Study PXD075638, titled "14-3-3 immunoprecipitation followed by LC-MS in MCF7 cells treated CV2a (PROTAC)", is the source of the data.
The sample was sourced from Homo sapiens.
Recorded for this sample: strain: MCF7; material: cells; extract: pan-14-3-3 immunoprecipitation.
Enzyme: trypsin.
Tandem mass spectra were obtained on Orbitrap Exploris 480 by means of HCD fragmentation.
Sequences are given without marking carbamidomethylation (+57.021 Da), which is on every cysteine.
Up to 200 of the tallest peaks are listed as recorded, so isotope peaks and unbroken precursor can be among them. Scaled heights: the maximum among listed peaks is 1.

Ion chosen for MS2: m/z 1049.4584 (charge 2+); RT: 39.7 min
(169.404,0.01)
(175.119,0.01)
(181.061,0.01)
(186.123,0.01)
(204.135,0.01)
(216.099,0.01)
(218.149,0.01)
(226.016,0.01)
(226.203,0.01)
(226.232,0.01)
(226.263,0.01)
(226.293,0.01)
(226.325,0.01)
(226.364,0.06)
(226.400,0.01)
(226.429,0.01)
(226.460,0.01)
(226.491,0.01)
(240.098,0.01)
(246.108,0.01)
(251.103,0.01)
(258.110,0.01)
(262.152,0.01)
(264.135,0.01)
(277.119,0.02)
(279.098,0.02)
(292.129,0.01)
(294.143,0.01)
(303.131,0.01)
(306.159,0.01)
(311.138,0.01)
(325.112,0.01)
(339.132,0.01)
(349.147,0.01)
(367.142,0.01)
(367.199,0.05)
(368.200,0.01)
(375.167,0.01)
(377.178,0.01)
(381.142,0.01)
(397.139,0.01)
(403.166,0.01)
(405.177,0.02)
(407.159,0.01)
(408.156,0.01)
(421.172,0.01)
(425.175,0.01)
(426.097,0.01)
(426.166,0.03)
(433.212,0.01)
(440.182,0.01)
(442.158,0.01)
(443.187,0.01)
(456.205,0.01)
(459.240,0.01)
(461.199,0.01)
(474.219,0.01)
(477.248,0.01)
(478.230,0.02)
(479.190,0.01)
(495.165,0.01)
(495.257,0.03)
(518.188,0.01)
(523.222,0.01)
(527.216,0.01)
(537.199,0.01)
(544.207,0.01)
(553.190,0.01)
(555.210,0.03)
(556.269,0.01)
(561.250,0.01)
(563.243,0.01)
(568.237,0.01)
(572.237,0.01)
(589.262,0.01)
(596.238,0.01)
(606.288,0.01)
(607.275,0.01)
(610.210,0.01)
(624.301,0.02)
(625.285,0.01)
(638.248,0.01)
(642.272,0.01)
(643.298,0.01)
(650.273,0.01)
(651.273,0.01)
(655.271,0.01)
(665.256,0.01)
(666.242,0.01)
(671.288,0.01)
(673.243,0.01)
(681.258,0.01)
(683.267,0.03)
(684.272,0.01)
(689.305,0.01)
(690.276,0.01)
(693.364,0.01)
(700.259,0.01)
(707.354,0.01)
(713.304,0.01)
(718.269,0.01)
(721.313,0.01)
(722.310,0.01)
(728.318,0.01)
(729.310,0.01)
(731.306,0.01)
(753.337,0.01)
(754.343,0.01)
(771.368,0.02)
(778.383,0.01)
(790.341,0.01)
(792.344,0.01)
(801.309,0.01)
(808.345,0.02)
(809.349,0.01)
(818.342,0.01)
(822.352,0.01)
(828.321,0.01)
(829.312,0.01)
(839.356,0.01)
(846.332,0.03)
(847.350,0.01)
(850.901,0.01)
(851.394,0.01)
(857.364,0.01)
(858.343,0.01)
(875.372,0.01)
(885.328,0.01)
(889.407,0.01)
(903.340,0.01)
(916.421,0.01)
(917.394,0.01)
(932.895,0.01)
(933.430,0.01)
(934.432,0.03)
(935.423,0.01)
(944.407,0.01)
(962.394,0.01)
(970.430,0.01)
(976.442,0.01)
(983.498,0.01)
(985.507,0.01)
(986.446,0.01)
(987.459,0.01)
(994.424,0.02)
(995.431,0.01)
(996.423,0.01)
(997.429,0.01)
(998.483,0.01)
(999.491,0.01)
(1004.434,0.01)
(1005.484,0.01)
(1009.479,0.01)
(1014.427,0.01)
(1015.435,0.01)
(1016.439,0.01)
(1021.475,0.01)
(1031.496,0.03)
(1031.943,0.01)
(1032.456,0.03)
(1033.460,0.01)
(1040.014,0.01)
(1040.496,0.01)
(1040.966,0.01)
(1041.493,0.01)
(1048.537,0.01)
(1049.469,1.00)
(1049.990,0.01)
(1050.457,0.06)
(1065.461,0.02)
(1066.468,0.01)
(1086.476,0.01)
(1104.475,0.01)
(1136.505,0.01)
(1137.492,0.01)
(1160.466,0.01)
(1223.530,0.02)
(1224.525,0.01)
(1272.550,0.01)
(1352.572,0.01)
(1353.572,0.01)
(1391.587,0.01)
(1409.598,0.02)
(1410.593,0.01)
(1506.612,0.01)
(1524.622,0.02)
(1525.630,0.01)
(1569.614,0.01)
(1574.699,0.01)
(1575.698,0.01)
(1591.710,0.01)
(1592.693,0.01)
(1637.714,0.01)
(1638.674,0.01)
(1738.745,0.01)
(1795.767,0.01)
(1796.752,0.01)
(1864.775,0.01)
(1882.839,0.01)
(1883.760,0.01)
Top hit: SQSGTLDGESAAWSASGEDSR, probability 90%
Mods: none
Formula: C83H128N26O38
Mass error: +6.7 ppm
Matched intensity: 13%
Backbone bonds with an ion: 19 of 20
Species: Homo sapiens
Precursor neutral mass: 2096.902 Da
Residues whose order the peaks leave open: S1-Q2
Explained peaks: 175.12 [y1], 262.15 [y2], 377.18 [y3], 563.24 [y5], 650.27 [y6], 721.31 [y7], 808.35 [y8], 994.42 [y9], 1065.46 [y10], 1136.51 [y11], 1223.53 [y12], 1352.57 [y13], 1409.60 [y14], 1524.62 [y15], 1637.71 [y16], 1738.75 [y17], 1795.77 [y18], 216.10 [b2], 303.13 [b3], 461.20 [b5], 689.31 [b7], 875.37 [b9], 1104.48 [b12], 1592.69 [b17], 790.34 [y8-18], 1391.59 [y14-18], 1506.61 [y15-18], 932.90 [y19-18(2+)], 997.43 [y20-17(2+)], 443.19 [b5-18], 556.27 [b6-18], 728.32 [b8-18], 729.31 [b8-17], 857.36 [b9-18], 858.34 [b9-17], 944.41 [b10-18], 1086.48 [b12-18], 1272.55 [b13-18], 246.11 [int(SGT)], 651.27 [y6 iso1], 722.31 [y7 iso1], 809.35 [y8 iso1], 995.43 [y9 iso1], 1066.47 [y10 iso1], 1224.53 [y12 iso1], 1353.57 [y13 iso1], 1410.59 [y14 iso1], 1525.63 [y15 iso1]